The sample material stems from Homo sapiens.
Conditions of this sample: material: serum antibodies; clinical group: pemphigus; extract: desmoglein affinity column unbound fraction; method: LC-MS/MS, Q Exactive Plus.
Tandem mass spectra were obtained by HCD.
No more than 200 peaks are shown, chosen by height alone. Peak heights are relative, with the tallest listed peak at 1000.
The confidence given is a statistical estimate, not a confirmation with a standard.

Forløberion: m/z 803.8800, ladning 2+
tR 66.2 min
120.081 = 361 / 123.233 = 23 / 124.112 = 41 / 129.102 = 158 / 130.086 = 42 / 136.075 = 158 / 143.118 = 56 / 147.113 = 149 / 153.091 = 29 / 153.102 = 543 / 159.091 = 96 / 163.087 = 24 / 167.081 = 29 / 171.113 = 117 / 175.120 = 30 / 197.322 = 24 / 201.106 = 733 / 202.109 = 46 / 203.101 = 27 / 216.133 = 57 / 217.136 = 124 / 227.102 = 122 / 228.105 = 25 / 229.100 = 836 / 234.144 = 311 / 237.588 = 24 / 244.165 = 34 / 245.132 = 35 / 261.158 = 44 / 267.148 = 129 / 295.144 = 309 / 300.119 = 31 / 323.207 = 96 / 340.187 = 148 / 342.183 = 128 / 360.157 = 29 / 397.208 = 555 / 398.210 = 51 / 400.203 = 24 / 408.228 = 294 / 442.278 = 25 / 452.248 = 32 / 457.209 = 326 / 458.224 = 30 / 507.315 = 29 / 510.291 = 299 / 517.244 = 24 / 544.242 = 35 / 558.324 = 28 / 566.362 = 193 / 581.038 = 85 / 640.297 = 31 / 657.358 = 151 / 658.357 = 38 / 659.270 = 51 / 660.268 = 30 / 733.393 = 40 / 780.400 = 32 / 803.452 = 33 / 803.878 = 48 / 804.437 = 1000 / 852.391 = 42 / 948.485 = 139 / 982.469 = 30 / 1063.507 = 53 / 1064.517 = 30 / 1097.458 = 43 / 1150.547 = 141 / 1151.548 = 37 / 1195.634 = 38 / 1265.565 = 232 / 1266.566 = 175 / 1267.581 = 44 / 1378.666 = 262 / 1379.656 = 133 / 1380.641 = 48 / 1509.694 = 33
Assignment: PMLDSDGSFFLYSK - 0.99
Chemical formula: C74H107N15O23S | Calculated monoisotopic mass: 1605.7385 Da | Mass error: +4.3 ppm | Intensity explained: 63% | Residues whose order the peaks leave open: G7-F9
Explained peaks: 120.08 (imm(F)); 129.10 (y1-18); 130.09 (y1-17); 136.08 (imm(Y)); 147.11 (y1); 201.11 (a2); 202.11 (a2 13C); 216.13 (y2-18); 217.14 (ML-28 internal); 229.10 (b2); 234.14 (y2); 245.13 (ML internal); 261.16 (FL internal); 267.15 (FF-28 internal); 295.14 (FF internal); 342.18 (b3); 360.16 (MLD internal); 397.21 (y3); 398.21 (y3 13C); 408.23 (FFL internal); 457.21 (b4); 510.29 (y4); 544.24 (b5); 657.36 (y5); 658.36 (y5 13C); 659.27 (b6); 660.27 (b6 13C); 803.88 (precursor^2); 948.49 (y8); 1063.51 (y9); 1064.52 (y9 13C); 1097.46 (b10); 1150.55 (y10); 1151.55 (y10 13C); 1265.57 (y11); 1266.57 (y11 13C); 1509.69 (y13)